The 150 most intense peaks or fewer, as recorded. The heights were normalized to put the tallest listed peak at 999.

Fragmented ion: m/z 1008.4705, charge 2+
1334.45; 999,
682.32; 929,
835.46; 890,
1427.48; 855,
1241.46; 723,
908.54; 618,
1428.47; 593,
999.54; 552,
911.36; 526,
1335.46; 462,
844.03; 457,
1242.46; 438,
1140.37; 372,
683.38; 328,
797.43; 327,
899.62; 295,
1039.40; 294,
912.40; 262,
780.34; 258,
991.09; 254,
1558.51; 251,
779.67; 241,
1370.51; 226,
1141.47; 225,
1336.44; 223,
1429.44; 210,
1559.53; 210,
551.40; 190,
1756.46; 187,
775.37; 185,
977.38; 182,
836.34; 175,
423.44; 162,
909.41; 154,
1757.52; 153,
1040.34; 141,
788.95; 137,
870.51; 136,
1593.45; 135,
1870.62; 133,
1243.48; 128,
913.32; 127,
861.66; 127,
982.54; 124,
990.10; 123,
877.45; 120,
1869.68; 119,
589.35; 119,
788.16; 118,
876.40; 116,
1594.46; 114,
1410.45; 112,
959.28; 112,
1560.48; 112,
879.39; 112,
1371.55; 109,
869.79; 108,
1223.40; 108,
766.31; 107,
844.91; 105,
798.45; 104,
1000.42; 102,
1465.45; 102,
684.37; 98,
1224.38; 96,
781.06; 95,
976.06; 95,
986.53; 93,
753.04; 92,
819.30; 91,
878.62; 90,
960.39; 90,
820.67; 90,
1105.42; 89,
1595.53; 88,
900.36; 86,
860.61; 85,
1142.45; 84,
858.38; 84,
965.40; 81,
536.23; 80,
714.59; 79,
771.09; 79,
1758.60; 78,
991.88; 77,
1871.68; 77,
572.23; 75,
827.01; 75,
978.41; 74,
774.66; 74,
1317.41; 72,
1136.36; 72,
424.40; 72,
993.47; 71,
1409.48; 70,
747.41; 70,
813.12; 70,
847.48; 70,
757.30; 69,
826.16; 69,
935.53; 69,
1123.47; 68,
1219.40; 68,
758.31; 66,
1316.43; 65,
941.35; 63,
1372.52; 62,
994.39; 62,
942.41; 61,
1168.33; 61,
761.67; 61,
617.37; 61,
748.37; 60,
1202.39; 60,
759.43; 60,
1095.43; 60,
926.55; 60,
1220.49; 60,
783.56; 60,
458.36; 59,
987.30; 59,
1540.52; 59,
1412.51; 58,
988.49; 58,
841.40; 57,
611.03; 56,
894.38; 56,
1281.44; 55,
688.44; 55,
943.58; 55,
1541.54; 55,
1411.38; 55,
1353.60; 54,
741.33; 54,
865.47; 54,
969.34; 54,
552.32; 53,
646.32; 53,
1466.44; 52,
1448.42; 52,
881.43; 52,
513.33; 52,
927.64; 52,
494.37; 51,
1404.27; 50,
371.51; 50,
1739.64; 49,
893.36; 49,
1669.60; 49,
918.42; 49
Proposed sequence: SLEQMGETTKNDMGAYIK (firm)
Elemental formula: C84H138N22O31S2 | Calculated mass: 2014.9340 Da | Mass error: -3.7 ppm | Share of listed intensity explained: 61% | Cleavages seen: 15 of 17 | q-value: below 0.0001 | Taxon: Bemisia tabaci | Residues the ladder does not order: S1-L2, G14-A15
Fragment matches: 551.40 [y5]; 552.32 [y5 M+1]; 572.23 [b5-NH3]; 589.35 [b5]; 646.32 [b6]; 682.32 [y6]; 683.38 [y6 M+1]; 757.30 [b7-H2O]; 775.37 [b7]; 779.67 [y14 2+]; 797.43 [y7 or b15 2+]; 844.03 [y15 2+]; 858.38 [b8-H2O]; 876.40 [b8]; 893.36 [y8-H2O]; 908.54 [y16 2+]; 911.36 [y8]; 912.40 [y8 M+1]; 959.28 [b9-H2O]; 977.38 [b9]; 978.41 [b9 M+1]; 999.54 [p-H2O 2+]; 1039.40 [y9]; 1040.34 [y9 M+1]; 1105.42 [b10]; 1123.47 [y10-NH3]; 1140.37 [y10]; 1141.47 [y10 M+1]; 1202.39 [b11-NH3]; 1219.40 [b11]; 1220.49 [b11 M+1]; 1223.40 [y11-H2O]; 1224.38 [y11-H2O M+1]; 1241.46 [y11]; 1242.46 [y11 M+1]; 1316.43 [b12-H2O]; 1317.41 [b12-NH3]; 1334.45 [b12]; 1335.46 [b12 M+1]; 1353.60 [y12-NH3]; 1370.51 [y12]; 1371.55 [y12 M+1]; 1409.48 [y13-H2O]; 1410.45 [y13-NH3]; 1411.38 [y13-NH3 M+1]; 1427.48 [y13]; 1428.47 [y13 M+1]; 1448.42 [b13-NH3]; 1465.45 [b13]; 1466.44 [b13 M+1]; 1540.52 [y14-H2O]; 1558.51 [y14]; 1559.53 [y14 M+1]; 1593.45 [b15]; 1594.46 [b15 M+1]; 1669.60 [y15-NH3]; 1739.64 [b16-NH3]; 1756.46 [b16]; 1757.52 [b16 M+1]; 1869.68 [b17]; 1870.62 [b17 M+1]

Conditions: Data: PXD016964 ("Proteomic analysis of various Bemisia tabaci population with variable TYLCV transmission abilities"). Sample organism: Bemisia tabaci. Sample details: material: whole adult insects; medium: cotton seedlings. Digestion of the proteins employed trypsin. Mass spectrometer used: LTQ Orbitrap Velos. Fragment tolerance: 0.5 m/z.